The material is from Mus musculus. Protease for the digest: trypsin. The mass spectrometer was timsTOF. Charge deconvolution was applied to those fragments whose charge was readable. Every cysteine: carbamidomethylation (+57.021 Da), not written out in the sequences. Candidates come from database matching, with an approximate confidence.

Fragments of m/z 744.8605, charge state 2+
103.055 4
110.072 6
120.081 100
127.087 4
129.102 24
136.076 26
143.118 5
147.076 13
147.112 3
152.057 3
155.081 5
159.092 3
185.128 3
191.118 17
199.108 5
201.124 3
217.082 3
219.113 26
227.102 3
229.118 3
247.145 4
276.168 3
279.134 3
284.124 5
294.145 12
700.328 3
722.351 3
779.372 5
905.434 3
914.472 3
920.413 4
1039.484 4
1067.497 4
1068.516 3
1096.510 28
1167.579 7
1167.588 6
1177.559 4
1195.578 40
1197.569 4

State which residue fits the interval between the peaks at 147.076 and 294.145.
The spacing comes out at 147.069. That corresponds to phenylalanine (F), residue mass 147.068.

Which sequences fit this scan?
- KFYGPEGPYGVFAG	99%

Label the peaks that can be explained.
147.076 (y2), 294.145 (y3), 276.168 (b2), 722.351 (b6), 779.372 (b7), 1039.484 (b9), 1096.510 (b10), 1195.578 (b11), 1177.559 (b11-H2O), 1068.516 (a10), 1167.579 (a11), 127.087 (internal GP-CO), 155.081 (internal GP), 191.118 (internal FA-CO), 199.108 (internal PE-CO), 219.113 (internal FA), 227.102 (internal PE), 247.145 (internal VF), 284.124 (internal GPE), 120.081 (imm F), 136.076 (imm Y)

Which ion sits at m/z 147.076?
m/z 147.076 is due to y2, that is, the last 2 residues (AG), charge 1+.